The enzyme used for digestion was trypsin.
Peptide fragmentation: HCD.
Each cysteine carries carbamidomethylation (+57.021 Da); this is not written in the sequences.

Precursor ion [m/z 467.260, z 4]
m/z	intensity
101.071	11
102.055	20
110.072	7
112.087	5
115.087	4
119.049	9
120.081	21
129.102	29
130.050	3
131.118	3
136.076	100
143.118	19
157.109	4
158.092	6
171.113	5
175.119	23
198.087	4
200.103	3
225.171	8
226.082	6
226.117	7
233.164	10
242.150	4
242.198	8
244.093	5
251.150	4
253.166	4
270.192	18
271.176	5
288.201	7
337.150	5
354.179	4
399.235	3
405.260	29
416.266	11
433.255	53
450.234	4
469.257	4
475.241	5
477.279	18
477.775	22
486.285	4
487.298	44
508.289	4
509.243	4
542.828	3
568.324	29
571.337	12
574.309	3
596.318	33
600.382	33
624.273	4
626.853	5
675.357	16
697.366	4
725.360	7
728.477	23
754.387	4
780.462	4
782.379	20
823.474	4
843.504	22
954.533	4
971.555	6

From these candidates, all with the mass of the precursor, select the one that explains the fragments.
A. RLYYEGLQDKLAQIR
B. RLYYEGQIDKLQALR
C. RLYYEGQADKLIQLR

Answer: A
Counting the matched b and y ions gives 16 for A, 14 for B and 10 for C.

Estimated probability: 99%
Annotated peaks:
101.071,immonium Q
102.055,immonium E
112.087,immonium R-NH3
136.076,immonium Y
143.118,int GL-CO
157.109,y1-H2O
158.092,y1-NH3
171.113,int GL
175.119,y1
200.103,int AQ
242.150,int LQ
242.198,a2
244.093,int QD
253.166,b2-NH3
270.192,b2
271.176,y2-NH3
288.201,y2
354.179,b5-H2O 2+
399.235,y3-NH3
405.260,a3
416.266,y3
433.255,b3
477.279,y8-H2O 2+
477.775,y8-NH3 2+
486.285,y8 2+
487.298,y4
542.828,y9 2+
568.324,a4
571.337,y10 2+
596.318,b4
600.382,y5
626.853,y11-H2O 2+
697.366,a5
725.360,b5
728.477,y6
754.387,a6
782.379,b6
843.504,y7
954.533,y8-NH3
971.555,y8